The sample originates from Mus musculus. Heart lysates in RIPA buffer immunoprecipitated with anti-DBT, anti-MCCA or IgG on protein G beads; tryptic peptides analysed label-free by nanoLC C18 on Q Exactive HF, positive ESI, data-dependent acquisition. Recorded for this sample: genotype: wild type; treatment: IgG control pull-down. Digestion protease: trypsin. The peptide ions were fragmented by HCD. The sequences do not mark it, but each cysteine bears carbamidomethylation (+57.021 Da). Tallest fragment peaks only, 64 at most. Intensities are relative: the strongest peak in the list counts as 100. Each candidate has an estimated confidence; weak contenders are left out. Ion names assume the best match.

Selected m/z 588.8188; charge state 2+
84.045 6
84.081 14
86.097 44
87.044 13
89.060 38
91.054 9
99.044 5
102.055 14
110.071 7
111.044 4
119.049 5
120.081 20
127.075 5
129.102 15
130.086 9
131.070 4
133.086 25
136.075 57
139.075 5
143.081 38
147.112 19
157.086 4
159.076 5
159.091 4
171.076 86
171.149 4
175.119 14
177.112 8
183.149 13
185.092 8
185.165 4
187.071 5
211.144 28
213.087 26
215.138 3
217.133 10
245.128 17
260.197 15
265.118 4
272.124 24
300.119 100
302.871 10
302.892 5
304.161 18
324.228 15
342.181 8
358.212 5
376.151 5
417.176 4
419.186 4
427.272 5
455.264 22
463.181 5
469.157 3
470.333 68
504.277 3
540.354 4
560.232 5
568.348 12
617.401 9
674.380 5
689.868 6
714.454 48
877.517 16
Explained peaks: 147.112 = y(1) +K; 260.197 = y(2) +I; 470.333 = y(4) +PL; 617.401 = y(5) +F; 714.454 = y(6) +P; 877.517 = y(7) +Y; 171.076 = b(2) +[+26.0157]-SG; 300.119 = b(3) +E; 463.181 = b(4) +Y; 560.232 = b(5) +P; 129.102 = y(1)-H2O; 130.086 = y(1)-NH3; 143.081 = a(2); 272.124 = a(3); 159.076 = int. GE-CO; 183.149 = int. PL-CO; 187.071 = int. GE; 211.144 = int. PL; 217.133 = int. PF-CO; 245.128 = int. PF; 324.228 = int. PLI; 342.181 = int. PFP; 358.212 = int. FPL; 455.264 = int. PFPL; 568.348 = int. PFPLI; 84.045 = immonium E-H2O; 84.081 = immonium K-NH3; 86.097 = immonium L/I; 102.055 = immonium E; 120.081 = immonium F; 136.075 = immonium Y
Matches:
- [+26.0157]-SGEYPFPLIK [fairly high, 85%]
Error: +0.3 ppm | Matched intensity: 74% | Bond coverage: 7 of 9 | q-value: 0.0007 | Source protein: Medium-chain specific acyl-CoA dehydrogenase, mitochondrial (Acadm, P45952) | Location: 70-79 | Species: Mus musculus